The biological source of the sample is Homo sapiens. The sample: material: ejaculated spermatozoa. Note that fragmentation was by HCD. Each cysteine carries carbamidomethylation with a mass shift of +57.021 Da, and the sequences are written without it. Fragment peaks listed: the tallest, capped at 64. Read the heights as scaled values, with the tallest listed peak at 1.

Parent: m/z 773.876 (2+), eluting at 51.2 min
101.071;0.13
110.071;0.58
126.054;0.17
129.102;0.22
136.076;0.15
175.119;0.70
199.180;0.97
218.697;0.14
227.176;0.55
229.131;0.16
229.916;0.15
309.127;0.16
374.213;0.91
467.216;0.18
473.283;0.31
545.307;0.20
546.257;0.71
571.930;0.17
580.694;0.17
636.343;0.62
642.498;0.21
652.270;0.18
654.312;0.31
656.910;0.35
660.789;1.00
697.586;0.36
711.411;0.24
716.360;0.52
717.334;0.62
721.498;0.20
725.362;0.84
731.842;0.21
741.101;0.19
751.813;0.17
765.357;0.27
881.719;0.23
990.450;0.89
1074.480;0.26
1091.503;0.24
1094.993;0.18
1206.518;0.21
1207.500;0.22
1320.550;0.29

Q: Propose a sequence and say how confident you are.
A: ILNDTGCHYVGAAR
ID confidence: very strong
Also possible: n/a

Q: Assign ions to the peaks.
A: 175.12 [y1]; 374.21 [y4]; 473.28 [y5]; 636.34 [y6]; 467.22 [y8++]; 990.45 [y9]; 1091.50 [y10]; 546.26 [y10++]; 1206.52 [y11]; 1320.55 [y12]; 660.79 [y12++]; 717.33 [y13++]; 227.18 [b2]; 1074.48 [b9]; 229.13 [y2-NH3]; 652.27 [y12-NH3++]; 199.18 [a2]; 765.36 [p-NH3++]; 110.07 [H immonium]; 136.08 [Y immonium]

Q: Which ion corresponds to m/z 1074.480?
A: Peak at m/z 1074.480, assigned b9: the first 9 residues (ILNDTGCHY), charge 1+.

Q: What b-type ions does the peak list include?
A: b2 and b9.